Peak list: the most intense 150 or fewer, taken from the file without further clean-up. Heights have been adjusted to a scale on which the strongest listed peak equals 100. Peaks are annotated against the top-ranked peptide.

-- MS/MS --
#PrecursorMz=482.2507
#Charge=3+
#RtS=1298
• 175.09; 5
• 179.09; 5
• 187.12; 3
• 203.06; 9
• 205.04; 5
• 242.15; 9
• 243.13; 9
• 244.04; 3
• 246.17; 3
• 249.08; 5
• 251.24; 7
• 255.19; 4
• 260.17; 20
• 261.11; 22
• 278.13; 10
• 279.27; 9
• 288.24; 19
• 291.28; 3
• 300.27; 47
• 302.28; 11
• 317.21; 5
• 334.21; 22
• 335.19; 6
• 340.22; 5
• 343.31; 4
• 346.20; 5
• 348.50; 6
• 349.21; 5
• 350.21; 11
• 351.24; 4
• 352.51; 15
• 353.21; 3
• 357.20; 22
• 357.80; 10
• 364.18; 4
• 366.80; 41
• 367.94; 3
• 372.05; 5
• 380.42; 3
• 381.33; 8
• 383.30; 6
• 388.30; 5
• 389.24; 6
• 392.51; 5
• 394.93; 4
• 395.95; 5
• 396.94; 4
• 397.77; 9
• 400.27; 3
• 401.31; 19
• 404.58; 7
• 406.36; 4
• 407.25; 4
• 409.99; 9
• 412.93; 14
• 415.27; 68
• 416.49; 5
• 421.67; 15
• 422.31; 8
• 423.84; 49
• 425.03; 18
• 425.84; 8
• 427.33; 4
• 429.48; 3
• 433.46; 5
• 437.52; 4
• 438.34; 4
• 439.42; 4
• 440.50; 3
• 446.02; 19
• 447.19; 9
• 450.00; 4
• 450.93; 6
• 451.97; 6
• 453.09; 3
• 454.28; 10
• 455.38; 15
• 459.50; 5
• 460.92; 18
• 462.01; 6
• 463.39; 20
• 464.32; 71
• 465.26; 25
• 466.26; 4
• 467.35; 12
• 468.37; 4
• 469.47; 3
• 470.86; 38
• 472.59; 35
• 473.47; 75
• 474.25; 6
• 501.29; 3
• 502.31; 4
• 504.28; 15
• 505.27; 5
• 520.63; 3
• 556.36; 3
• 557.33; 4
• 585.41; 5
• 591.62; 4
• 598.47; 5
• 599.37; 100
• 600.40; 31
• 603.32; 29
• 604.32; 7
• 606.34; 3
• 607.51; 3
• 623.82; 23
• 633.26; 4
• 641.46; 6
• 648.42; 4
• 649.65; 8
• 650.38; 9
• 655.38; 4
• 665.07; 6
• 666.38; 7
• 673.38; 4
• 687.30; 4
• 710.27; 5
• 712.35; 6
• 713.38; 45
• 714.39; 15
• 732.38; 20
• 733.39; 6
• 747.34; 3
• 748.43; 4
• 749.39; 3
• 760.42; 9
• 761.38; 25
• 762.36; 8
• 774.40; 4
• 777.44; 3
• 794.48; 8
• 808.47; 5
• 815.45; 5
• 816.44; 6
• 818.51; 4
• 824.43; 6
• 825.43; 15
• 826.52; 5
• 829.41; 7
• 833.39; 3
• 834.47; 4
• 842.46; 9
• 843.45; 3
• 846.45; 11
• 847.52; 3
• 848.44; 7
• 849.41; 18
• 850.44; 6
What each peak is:
246.17  y2
317.21  y3
502.31  y5
599.37  y6
300.27  y6(2+)
713.38  y7
357.20  y7(2+)
842.46  y8
421.67  y8(2+)
203.06  b3(2+)
504.28  b4
603.32  b5
302.28  b5(2+)
732.38  b6
366.80  b6(2+)
846.45  b7
423.84  b7(2+)
472.59  b8(2+)
505.27  b4 isotope
604.32  b5 isotope
714.39  y7 isotope
733.39  b6 isotope
843.45  y8 isotope
847.52  b7 isotope
Rank 1: M[+15.9949]KEVVENPNAAVK [90%]
Modified residues: oxidation on M1 | Elemental formula: C61H105N17O21S | Error: -6.1 ppm | Intensity explained: 30% | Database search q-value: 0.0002

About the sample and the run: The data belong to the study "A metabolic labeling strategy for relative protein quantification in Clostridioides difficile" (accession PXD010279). Source species: Clostridioides difficile 630. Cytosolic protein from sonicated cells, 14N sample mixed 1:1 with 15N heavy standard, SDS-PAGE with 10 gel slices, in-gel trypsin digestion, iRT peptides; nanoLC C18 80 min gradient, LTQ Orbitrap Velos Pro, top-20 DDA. The sample: strain: 630Δerm; material: cells; extract: cytosolic protein fraction; medium: brain heart infusion (BHI) complex medium; time: late exponential phase; internal standard: 15N-labelled cells grown on 15N-CDCM. Peptides were produced with trypsin as the protease. The mass spectrometer used was LTQ Orbitrap Velos, with CID as the fragmentation method. The fragment scans are low resolution (about ±0.5 m/z).